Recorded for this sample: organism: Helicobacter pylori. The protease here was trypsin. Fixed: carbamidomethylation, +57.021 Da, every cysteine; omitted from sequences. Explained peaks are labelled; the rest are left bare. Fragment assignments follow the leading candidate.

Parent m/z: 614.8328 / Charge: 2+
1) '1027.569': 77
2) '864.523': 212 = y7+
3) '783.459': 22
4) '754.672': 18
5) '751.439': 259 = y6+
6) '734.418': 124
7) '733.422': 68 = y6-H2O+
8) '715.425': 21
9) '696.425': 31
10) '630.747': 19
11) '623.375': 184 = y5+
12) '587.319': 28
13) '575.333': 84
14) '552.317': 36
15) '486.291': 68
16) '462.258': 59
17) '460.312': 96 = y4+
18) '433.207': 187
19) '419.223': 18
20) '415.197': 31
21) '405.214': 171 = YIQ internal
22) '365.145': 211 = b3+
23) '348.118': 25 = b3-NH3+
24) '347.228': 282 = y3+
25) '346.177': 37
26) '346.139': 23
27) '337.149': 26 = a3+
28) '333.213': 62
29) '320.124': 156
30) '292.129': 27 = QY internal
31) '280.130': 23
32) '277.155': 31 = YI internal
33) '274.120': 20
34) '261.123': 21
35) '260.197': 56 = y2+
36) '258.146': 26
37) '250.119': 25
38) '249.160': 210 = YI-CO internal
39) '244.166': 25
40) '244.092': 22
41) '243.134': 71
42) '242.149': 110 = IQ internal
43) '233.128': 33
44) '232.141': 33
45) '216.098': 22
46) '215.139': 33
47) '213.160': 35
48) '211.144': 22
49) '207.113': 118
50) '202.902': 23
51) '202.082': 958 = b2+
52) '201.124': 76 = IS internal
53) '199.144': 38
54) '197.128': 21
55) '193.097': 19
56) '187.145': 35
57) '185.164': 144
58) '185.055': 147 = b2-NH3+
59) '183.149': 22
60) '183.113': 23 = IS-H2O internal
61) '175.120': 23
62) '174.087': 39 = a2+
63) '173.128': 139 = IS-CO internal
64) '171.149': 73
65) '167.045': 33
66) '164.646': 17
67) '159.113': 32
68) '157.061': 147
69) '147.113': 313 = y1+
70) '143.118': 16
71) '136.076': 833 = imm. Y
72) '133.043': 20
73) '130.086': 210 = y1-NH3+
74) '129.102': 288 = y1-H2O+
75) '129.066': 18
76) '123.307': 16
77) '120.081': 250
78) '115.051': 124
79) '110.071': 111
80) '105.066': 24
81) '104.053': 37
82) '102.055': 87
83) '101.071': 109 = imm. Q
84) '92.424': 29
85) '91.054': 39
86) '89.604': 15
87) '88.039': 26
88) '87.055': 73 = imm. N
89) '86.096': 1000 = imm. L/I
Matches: {"SNYIQYISIK": "secure"}
Mods: none; Calculated mass: 1227.6499 Da; Explained intensity: 67%; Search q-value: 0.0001; Precursor neutral mass: 1227.651 Da